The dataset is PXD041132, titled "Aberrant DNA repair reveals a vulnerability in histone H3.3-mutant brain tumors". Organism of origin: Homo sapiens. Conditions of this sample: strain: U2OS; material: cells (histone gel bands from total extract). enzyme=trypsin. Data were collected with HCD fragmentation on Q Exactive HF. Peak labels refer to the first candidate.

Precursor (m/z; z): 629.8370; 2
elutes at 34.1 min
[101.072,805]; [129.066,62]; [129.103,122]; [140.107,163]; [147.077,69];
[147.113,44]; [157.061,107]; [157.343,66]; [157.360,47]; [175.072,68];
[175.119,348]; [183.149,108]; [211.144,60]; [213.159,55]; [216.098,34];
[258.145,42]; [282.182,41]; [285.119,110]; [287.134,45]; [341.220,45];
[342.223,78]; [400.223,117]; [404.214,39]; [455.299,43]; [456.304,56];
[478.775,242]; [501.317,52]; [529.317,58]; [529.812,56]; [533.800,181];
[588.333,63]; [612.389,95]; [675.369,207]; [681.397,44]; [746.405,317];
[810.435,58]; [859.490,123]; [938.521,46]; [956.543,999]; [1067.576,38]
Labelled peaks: 147.113 is y1, 404.214 is y3, 588.333 is y4, 675.369 is y5, 746.405 is y6, 859.490 is y7, 956.543 is y8, 478.775 is y8²⁺, 175.072 is b2, 129.103 is y1-H2O, 258.145 is y2-H2O, 1067.576 is y9-NH3, 533.800 is y9-H2O²⁺, 157.061 is b2-H2O, 285.119 is b3-H2O, 147.077 is a2, 183.149 is internal PL-CO, 211.144 is internal PL, 216.098 is internal SQ, 282.182 is internal PLA, 400.223 is internal SK(prop)Q, 681.397 is internal PLASK(prop)Q, 101.072 is immonium Q
Candidate peptides:
1. SSQPLASK(prop)QEK [fairly high]
Mass error: +2.4 ppm
Explained intensity: 74%
Source protein: High mobility group protein HMG-I/HMG-Y (HMGA1, P17096)
Location: 8-18
Observed mass: 1257.659 Da